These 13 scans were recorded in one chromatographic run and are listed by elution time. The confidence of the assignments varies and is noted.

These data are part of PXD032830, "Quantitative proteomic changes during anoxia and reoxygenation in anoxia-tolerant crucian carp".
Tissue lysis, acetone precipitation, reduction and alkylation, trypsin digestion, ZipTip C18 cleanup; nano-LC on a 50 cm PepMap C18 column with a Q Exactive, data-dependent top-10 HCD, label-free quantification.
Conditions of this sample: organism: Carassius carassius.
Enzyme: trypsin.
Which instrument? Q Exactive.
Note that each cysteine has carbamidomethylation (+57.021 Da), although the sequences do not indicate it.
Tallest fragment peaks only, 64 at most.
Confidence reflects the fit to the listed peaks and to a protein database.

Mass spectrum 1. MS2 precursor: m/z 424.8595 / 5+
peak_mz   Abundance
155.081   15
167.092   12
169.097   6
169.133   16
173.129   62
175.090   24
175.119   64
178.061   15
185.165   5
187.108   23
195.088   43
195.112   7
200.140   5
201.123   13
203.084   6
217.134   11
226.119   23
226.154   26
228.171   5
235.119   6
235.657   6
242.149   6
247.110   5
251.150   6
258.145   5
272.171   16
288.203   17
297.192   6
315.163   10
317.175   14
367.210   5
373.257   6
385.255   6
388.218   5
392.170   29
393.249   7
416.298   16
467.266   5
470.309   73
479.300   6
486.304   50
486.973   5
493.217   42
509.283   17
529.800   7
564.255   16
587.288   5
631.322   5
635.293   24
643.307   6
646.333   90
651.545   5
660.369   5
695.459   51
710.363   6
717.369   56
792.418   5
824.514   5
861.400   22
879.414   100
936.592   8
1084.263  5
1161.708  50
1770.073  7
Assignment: none found

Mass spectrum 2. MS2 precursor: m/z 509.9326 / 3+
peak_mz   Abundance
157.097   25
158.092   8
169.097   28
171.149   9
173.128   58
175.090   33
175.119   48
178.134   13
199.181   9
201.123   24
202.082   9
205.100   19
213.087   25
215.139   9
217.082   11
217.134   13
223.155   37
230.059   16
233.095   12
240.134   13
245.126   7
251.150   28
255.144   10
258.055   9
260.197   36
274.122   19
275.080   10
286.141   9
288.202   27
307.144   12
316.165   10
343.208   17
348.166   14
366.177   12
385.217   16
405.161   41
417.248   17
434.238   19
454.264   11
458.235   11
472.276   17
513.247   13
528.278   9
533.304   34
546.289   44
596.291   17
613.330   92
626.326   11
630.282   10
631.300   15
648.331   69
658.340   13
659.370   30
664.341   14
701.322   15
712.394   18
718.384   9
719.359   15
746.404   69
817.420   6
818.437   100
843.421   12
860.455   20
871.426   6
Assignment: unidentified

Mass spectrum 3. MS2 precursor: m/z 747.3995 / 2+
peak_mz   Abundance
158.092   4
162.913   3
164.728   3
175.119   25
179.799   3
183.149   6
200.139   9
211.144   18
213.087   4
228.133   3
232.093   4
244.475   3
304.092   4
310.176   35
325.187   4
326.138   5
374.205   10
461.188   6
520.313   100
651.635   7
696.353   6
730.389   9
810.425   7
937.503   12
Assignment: none found

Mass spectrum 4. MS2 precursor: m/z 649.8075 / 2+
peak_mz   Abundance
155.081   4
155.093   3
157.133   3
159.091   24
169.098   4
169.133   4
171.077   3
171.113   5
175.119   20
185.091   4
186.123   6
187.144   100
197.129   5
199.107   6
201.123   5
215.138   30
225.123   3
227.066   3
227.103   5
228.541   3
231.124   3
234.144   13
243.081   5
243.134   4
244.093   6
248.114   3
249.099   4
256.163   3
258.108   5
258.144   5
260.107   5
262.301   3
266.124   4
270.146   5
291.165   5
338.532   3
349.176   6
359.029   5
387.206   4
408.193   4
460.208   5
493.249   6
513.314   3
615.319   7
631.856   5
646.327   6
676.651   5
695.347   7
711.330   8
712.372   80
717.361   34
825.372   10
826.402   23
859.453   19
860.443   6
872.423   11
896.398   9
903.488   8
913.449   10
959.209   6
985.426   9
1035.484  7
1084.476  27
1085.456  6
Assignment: no reliable match

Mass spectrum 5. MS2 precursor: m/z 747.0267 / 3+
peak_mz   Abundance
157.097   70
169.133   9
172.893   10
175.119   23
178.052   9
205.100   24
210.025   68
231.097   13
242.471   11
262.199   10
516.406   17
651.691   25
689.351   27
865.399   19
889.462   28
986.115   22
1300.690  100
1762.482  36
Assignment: unassigned

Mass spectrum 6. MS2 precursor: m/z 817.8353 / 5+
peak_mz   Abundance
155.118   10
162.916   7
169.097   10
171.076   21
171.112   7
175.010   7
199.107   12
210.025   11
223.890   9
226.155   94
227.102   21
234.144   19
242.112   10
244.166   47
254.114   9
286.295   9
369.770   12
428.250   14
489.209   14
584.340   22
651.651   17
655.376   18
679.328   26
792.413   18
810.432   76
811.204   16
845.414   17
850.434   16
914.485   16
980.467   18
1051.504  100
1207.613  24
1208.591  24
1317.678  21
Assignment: none found

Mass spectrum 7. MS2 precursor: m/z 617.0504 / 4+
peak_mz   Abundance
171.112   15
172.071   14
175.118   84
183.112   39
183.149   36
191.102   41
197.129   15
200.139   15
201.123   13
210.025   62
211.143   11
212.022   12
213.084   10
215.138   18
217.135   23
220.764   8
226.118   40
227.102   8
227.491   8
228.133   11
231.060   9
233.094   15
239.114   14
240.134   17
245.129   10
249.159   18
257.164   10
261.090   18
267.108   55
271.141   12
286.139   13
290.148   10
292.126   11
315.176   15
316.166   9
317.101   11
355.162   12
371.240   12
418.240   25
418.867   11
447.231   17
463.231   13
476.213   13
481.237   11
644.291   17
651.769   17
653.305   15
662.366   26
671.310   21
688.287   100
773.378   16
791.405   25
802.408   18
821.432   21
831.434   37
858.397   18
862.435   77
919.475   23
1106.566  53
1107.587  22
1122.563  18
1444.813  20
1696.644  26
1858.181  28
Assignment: unknown

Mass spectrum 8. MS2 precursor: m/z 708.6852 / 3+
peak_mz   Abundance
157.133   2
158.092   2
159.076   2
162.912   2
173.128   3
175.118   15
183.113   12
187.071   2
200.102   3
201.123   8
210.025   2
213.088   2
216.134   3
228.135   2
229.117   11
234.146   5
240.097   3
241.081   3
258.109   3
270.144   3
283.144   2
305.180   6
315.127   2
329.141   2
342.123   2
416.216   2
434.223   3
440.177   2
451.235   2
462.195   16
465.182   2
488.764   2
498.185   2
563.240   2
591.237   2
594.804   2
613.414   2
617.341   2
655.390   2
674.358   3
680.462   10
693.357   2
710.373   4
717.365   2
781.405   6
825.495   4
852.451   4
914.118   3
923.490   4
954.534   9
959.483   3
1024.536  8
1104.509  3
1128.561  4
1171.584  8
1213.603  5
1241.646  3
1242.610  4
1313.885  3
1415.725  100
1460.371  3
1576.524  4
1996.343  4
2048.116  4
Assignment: IDAQEQEASKTAAAYLEASK - probable, 90%
PTMs: none | Error: -2.1 ppm
Marked peaks: 201.123 [a2], 216.134 [y2-H2O], 229.117 [b2], 234.146 [y2], 305.180 [y3], 416.216 [y4-H2O], 434.223 [y4], 693.357 [y6-NH3], 710.373 [y6], 781.405 [y7], 852.451 [y8], 923.490 [y9], 1024.536 [y10]

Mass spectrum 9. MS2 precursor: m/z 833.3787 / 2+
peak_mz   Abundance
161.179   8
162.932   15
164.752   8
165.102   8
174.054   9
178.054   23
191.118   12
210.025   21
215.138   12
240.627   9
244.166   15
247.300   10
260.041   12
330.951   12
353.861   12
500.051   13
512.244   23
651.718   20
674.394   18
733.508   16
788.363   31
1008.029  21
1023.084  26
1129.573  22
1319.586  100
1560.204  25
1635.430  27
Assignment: FAQPGTFEFEYSSR - possible, 60%
Marked peaks: 191.118 [a2], 512.244 [y4], 788.363 [y6], 1319.586 [y11]

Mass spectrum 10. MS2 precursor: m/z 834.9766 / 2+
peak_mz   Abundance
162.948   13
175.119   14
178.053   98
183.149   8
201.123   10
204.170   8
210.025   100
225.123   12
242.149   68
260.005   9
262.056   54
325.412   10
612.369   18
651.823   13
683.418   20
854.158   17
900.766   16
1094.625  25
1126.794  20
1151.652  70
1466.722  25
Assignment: IQLYGPTNVAPIINR - probable, 90%
PTMs: none | Error: +1.7 ppm
Marked peaks: 175.119 [y1], 225.123 [b2-NH3], 242.149 [b2], 683.418 [y6], 1094.625 [y10], 1151.652 [y11]

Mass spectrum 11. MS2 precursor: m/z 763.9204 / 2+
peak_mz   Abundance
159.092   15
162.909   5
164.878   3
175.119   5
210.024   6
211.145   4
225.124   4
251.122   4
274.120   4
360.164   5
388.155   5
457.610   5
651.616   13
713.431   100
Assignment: GGSWVVIDPTINLR - possible, 60%
Marked peaks: 159.092 [immonium W], 175.119 [y1], 274.120 [SW internal], 360.164 [a4], 388.155 [b4], 713.431 [y6]

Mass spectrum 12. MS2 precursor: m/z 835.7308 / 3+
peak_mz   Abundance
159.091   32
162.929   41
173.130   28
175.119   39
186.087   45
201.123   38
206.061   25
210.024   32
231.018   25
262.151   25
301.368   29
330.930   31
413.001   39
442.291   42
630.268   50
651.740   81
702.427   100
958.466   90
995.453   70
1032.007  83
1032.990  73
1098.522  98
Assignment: no peptide assigned

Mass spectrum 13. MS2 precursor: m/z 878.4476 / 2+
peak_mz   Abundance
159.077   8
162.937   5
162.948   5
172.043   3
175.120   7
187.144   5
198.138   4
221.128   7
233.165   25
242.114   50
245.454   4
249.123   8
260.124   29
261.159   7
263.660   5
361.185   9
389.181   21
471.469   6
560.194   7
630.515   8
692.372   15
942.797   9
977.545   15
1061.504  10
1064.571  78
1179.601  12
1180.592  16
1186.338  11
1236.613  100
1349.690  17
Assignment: unknown